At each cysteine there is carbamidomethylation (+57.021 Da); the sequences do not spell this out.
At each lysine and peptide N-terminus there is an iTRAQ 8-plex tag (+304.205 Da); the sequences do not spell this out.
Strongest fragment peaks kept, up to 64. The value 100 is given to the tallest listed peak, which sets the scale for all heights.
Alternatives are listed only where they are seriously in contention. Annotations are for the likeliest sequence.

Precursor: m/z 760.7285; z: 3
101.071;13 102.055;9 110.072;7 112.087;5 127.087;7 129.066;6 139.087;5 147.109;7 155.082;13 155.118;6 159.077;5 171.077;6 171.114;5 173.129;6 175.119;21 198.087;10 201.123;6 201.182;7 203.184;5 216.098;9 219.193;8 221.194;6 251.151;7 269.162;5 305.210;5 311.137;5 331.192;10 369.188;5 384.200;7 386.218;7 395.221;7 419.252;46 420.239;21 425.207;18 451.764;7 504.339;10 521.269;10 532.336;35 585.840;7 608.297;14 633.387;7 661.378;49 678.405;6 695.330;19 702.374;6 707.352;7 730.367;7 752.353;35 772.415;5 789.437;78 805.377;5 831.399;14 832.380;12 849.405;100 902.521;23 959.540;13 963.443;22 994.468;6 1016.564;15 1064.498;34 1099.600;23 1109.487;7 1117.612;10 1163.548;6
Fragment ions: {"y1+ +R": 175.12, "y5+": 521.27, "y6+ +S": 608.30, "y7+ +S": 695.33, "y8+ +G": 752.35, "y9+ +P": 849.41, "y9++": 425.21, "y10+ +N": 963.44, "y11+ +T": 1064.50, "y12+ +V": 1163.55, "b1+ +N": 419.25, "b2+ +L": 532.34, "b3+ +E": 661.38, "b4+ +Q": 789.44, "b5+ +L": 902.52, "b6+ +G": 959.54, "b7+ +G": 1016.56, "b8+ +T": 1117.61, "y9-H2O+": 831.40, "y9-NH3+": 832.38, "b4-NH3+": 772.42, "b8-H2O+": 1099.60, "a2+": 504.34, "a3+": 633.39, "int PG-CO": 127.09, "int PG": 155.08, "int GT": 159.08, "int LG": 171.11, "int TV-CO": 173.13, "int TN-H2O": 198.09, "int TV": 201.12, "int TN": 216.10, "immonium Q": 101.07, "immonium E": 102.06, "immonium R-NH3": 112.09, "tag ion": 305.21}
Peptide call: NLEQLGGTVTNPGSSGTTSR
How sure: 0.99
Not ruled out: n/a
Modified residues: only the fixed ones
Molecular formula: C86[13C]7H158N29[15N]O36
Calculated monoisotopic mass: 2279.1660 Da
Protein's organism: Capra hircus
Observed mass: 2279.164 Da
Stretches of unproven order: G16-S19

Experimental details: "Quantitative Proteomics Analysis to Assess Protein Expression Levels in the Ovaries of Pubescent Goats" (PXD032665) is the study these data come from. Sample: Capra hircus. Protease for the digest: trypsin. The experiment used Q Exactive HF as its mass spectrometer.